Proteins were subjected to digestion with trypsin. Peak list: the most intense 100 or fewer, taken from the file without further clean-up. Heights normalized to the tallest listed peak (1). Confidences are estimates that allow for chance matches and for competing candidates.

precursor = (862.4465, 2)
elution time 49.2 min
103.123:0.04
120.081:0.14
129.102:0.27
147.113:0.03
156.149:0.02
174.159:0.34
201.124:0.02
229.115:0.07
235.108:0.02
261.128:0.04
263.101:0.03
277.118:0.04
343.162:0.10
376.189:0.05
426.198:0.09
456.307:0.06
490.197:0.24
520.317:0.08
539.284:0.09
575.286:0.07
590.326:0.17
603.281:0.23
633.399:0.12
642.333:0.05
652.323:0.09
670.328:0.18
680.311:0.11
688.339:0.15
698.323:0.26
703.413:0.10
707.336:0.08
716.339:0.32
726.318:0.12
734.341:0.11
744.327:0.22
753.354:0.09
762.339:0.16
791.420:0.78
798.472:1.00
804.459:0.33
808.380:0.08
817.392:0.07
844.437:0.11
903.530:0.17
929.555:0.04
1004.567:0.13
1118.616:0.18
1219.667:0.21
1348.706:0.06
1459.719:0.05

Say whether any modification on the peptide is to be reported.
No.

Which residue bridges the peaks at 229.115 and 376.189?
The gap comes to 147.074. The residue that fits is phenylalanine (F), residue mass 147.068.

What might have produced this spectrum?
IDFETNTVTLGGLTSR (prob. 99%)

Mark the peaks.
120.081 (immonium F); 201.124 (a2); 229.115 (b2); 376.189 (b3); 590.326 (y6); 703.413 (y7); 804.459 (y8); 903.530 (y9); 1004.567 (y10); 1118.616 (y11); 1219.667 (y12); 1348.706 (y13)

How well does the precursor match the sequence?
The theoretical value, m/z 862.4467, yields a relative error of -0.2 ppm.

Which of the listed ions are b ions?
b2 and b3.

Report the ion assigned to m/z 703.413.
m/z 703.413 is y7: the last 7 residues (LGGLTSR), charge 1+.